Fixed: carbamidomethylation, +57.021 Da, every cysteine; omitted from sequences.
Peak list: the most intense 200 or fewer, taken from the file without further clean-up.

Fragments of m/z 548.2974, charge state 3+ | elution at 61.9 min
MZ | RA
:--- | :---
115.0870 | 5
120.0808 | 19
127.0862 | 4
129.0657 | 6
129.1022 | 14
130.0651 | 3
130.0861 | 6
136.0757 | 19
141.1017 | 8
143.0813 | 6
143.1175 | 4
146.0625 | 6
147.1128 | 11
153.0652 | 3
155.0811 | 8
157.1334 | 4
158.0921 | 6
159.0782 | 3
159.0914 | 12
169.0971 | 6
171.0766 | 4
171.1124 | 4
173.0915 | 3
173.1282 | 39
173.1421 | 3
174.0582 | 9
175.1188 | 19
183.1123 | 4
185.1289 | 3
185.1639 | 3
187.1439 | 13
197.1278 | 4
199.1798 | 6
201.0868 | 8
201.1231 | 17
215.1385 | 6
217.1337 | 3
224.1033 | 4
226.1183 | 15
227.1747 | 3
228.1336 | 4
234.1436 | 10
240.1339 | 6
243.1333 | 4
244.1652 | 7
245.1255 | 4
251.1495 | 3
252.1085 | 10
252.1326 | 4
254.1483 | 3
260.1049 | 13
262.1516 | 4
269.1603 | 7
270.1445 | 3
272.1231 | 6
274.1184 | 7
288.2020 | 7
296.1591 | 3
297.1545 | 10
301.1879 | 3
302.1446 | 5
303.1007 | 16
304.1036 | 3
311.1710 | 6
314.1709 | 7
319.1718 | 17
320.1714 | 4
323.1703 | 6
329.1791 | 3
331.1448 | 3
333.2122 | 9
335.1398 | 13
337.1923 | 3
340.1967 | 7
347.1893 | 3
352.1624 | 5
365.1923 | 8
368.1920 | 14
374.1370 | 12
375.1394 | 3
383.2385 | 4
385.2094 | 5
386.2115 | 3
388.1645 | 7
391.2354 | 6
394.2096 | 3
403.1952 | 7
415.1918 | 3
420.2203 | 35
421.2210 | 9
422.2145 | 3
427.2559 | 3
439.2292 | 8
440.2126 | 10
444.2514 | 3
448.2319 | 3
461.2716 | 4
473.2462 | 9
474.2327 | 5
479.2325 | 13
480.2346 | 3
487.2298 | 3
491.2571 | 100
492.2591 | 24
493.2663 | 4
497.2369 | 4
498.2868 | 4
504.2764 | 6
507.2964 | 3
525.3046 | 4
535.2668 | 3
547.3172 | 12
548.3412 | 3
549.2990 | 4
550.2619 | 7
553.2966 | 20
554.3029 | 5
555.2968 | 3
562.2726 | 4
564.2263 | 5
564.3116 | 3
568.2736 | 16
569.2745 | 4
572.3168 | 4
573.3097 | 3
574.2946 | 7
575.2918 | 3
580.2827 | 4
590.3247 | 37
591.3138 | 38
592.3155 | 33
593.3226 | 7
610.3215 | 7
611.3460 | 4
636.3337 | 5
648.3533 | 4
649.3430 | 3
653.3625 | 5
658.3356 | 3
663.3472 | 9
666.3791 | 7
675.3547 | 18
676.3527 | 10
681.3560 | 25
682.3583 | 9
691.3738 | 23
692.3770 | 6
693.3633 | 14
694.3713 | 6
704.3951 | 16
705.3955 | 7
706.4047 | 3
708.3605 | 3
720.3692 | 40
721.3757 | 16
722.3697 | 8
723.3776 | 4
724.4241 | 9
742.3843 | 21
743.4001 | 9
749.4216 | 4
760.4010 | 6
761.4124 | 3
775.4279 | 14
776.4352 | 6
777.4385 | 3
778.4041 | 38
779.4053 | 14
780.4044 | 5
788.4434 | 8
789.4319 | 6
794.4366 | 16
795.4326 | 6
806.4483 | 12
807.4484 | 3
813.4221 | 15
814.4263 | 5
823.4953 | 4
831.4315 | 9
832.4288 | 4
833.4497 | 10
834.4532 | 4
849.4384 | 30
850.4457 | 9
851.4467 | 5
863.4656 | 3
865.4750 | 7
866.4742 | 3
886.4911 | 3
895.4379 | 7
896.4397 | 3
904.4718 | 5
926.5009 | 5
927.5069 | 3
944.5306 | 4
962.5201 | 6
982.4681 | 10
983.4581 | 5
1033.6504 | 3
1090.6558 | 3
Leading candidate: AGPAAAELLASTVATGSR - very high, 99%
PTMs: none
Formula: C69H119N21O25
Mass error: +1.1 ppm
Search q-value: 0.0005
Peptide ends: one end was not made by the enzyme
Marked peaks:
  491.2571 y5
  778.4041 y8
  590.3247 y6
  420.2203 y4
  849.4384 y9
  681.3560 b8
  492.2591 y5 13C
  691.3738 y7
  553.2966 internal-PAAAEL
  175.1188 y1
  319.1718 y3
  568.2736 b7
  794.4366 b9
  226.1183 b3
  779.4053 y8 13C
  368.1920 b5
  297.1545 b4
  440.2126 internal-PAAAE
  850.4457 y9 13C
  421.2210 y4 13C
  473.2462 y5-H2O
  831.4315 y9-H2O
  663.3472 b8-H2O
  682.3583 b8 13C
  439.2292 b6
  550.2619 b7-H2O
  269.1603 a4
  403.1952 y4-NH3
  314.1709 internal-AEL
  340.1967 a5
  865.4750 b10
  272.1231 internal-AAE
  962.5201 y10
  692.3770 y7 13C
  158.0921 y1-NH3
  760.4010 y8-H2O
  129.0657 b2
  311.1710 internal-PAAA
  240.1339 internal-PAA
  795.4326 b9 13C
  554.3029 internal-PAAAEL 13C
  780.4044 y8 13C2
  851.4467 y9 13C2
  385.2094 internal-AAEL
  653.3625 a8
  474.2327 y5-NH3
  302.1446 y3-NH3
  569.2745 b7 13C
  245.1255 y2-NH3
  572.3168 y6-H2O
  262.1516 y2
  493.2663 y5 13C2
  832.4288 y9-H2O 13C
  427.2559 internal-AELL
  329.1791 internal-VATG
  296.1591 internal-AEL-H2O
  866.4742 b10 13C

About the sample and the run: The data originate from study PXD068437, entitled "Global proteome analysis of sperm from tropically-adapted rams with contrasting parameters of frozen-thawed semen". This sample is of Ovis aries origin. Sample conditions: strain: hair sheep. Enzymatic digestion was performed using trypsin. The instrument used was Q Exactive Plus.